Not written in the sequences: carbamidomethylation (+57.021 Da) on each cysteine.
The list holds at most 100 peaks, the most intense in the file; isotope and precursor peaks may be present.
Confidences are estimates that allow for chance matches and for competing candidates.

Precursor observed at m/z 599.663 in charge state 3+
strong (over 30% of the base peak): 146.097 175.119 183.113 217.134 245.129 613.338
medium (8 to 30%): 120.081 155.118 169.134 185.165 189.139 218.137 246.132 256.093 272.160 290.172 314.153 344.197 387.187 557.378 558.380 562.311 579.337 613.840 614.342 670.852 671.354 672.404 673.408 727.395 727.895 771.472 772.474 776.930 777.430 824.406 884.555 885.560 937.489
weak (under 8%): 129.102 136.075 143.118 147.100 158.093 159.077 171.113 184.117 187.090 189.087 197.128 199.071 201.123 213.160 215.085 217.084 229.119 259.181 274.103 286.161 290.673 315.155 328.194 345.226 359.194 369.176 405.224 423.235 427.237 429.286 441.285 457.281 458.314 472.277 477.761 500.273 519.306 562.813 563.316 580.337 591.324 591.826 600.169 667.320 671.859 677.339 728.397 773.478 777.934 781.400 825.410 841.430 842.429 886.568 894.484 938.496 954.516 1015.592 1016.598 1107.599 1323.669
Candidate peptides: {"[+26.0157]-FAVIDTGLIFDTFRR": "high, 90%"}
Explained intensity: 66%
Protein: Outer membrane protein, putative (TDE_2602, Q73JH3)
Location: 27-41
Species: Treponema denticola
Neutral mass: 1795.967 Da
Residues the ladder does not order: F1-A2, T6-L8, F10-D11, T12-R14
Matched peaks:
  120.08 imm F
  143.12 internal AV-CO
  146.10 a1
  147.10 a1 13C
  158.09 y1-NH3
  159.08 internal TG
  171.11 internal AV
  175.12 y1
  185.17 internal VI-CO
  189.09 internal DT-CO
  199.07 internal DT-H2O
  201.12 internal ID-CO
  213.16 internal VI
  217.08 internal DT
  217.13 a2
  218.14 a2 13C
  229.12 internal ID
  245.13 b2
  246.13 b2 13C
  256.09 internal DTG-H2O
  272.16 internal TGL
  274.10 internal DTG
  290.17 y4 2+
  290.67 y4 2+ 13C
  344.20 b3
  387.19 internal IDTG
  405.22 internal TFR
  429.29 a4
  457.28 b4
  477.76 y7 2+
  562.31 y4-NH3
  563.32 y4-NH3 13C
  579.34 y4
  580.34 y4 13C
  613.34 y10 2+
  613.84 y10 2+ 13C
  614.34 y10 2+ 13C2
  670.85 y11 2+
  671.35 y11 2+ 13C
  671.86 y11 2+ 13C2
  677.34 y5-NH3
  727.40 y12 2+
  727.90 y12 2+ 13C
  728.40 y12 2+ 13C2
  776.93 y13 2+
  777.43 y13 2+ 13C
  777.93 y13 2+ 13C2
  824.41 y6-NH3
  825.41 y6-NH3 13C
  841.43 y6
  842.43 y6 13C
  937.49 y7-NH3
  938.50 y7-NH3 13C
  954.52 y7
  1107.60 y9-NH3
  1323.67 y11-NH3

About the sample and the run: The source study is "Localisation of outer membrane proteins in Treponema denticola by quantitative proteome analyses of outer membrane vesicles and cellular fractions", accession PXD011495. Species of origin: Treponema denticola ATCC 35405. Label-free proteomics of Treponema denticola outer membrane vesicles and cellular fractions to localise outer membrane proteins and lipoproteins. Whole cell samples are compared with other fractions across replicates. The sample: strain: ATCC 35405. Digestion of the proteins employed trypsin. Setup: Q Exactive, HCD.